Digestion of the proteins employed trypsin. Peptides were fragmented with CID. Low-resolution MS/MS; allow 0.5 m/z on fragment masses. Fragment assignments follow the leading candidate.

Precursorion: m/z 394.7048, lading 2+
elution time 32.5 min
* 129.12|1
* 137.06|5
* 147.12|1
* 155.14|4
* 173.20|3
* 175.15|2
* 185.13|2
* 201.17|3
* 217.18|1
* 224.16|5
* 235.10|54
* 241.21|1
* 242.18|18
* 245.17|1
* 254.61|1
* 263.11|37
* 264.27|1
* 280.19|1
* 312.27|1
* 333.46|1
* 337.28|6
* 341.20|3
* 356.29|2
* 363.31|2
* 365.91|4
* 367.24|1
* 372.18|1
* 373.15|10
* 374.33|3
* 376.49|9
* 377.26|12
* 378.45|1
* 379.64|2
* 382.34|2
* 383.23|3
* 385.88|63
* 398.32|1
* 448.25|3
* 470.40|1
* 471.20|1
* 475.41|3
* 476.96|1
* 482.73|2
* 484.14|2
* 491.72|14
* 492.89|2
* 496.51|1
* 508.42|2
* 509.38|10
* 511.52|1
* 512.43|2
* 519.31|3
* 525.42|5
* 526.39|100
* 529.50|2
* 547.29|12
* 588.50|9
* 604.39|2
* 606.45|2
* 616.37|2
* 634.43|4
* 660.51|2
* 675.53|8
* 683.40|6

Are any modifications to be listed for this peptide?
Yes. Modification(s): a heavy SILAC label on K7.

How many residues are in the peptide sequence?
Residues: 7.

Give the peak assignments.
y1 155.14 | y2 242.18 | y3 341.20 | y5 526.39 | y6^2 337.28 | b2 263.11 | b4 448.25 | b5 547.29 | b6 634.43 | y1-H2O 137.06 | y2-H2O 224.16 | y5-NH3 509.38 | b3-H2O 373.15 | b6-H2O 616.37 | a2 235.10 | a5 519.31 | precursor-H2O^2 385.88 | b3-H2O+i 374.33

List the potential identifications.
{"DFQGVSK[+8.0142]": "99%"}

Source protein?
Large ribosomal subunit protein uL5 (rplE, A6QJ80), residues 113 to 119.

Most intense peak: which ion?
What appears at m/z 526.39 is y5, namely the last 5 residues (QGVSK), charge 1+.

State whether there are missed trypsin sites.
No, none.